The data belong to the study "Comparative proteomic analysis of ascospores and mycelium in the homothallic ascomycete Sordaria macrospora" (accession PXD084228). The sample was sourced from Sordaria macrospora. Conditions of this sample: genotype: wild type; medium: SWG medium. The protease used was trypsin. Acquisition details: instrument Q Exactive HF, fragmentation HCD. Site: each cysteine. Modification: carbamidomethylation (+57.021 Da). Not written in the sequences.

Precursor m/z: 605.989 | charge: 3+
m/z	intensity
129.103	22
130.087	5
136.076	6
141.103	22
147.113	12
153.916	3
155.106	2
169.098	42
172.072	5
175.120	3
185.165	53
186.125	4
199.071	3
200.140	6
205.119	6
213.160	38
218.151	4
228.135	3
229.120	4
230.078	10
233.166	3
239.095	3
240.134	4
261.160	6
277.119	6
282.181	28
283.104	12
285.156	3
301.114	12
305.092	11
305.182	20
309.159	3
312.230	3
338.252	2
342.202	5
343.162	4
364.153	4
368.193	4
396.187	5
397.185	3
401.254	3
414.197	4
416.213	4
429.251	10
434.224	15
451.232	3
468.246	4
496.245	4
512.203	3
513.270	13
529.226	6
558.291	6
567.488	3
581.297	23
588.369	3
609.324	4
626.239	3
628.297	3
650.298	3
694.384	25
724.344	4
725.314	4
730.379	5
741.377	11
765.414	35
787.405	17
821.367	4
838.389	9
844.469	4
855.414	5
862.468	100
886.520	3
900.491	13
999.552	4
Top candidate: LVEGNLDNVPALFESAK
ID confidence: 99%
Formula: C81H130N20O27 | Theoretical neutral mass: 1814.9414 Da | Bond coverage: 13 of 16 | From protein: NmrA-like domain-containing protein (SMACR_07756, A0A8S8ZQV8) | Protein positions: 68-84 | Order taken from the database: L1-V2, G4-N5, L6-D7
Fragment ions:
ion	m/z
y1-H2O	129.103
y1-NH3	130.087
internal-PA-CO	141.103
y1	147.113
internal-PA	169.098
internal-GN	172.072
a2	185.165
y2-H2O	200.140
b2	213.160
y2	218.151
internal-NL	228.135
internal-VE	229.120
internal-DN	230.078
internal-LF-CO	233.166
internal-LF	261.160
internal-FE	277.119
internal-PAL	282.181
internal-EGN-H2O	283.104
internal-GNL	285.156
internal-EGN	301.114
y3	305.182
b3	342.202
internal-NLD	343.162
internal-FES	364.153
internal-EGNL	414.197
y4-H2O	416.213
internal-PALF	429.251
y4	434.224
b5-NH3	496.245
b5	513.270
internal-PALFE	558.291
y5	581.297
b6-NH3	609.324
y6	694.384
b7-NH3	724.344
b7	741.377
y7	765.414
b8-NH3	838.389
y8-H2O	844.469
b8	855.414
y8	862.468